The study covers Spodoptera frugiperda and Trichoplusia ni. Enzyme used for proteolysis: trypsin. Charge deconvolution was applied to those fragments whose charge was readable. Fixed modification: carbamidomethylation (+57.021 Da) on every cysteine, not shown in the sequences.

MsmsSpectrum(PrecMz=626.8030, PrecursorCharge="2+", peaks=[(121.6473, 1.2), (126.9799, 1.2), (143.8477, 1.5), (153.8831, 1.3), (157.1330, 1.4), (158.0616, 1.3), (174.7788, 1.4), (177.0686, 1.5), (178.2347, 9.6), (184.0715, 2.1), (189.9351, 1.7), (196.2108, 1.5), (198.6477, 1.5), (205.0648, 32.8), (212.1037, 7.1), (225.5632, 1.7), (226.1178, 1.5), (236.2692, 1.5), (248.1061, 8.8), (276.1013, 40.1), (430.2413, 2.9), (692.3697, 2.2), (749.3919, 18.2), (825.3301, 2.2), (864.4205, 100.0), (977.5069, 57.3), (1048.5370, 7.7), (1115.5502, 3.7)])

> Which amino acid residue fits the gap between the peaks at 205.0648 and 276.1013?
The spacing of 71.0365 matches alanine (A), whose residue mass is 71.0371.

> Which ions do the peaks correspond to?
a2 = 177.0686 | b2 = 205.0648 | b3-64 = 212.1037 | a3 = 248.1061 | b3 = 276.1013 | y4 = 430.2413 | y6 = 692.3697 | y7 = 749.3919 | y8 = 864.4205 | y9 = 977.5069 | y10 = 1048.5370

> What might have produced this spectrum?
1) M[+15.9949]GAIN[+0.9840]GYVTGPR, 99%

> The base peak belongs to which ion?
You are looking at y8 at m/z 864.4205, which corresponds to the last 8 residues (NGYVTGPR), charge 1+.

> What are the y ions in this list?
y4, y6, y7, y8, y9 and y10.

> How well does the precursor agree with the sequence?
We calculate m/z 626.8032, so the error is -0.3 ppm.

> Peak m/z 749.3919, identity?
The ion y7 accounts for m/z 749.3919: the last 7 residues (GYVTGPR), charge 1+.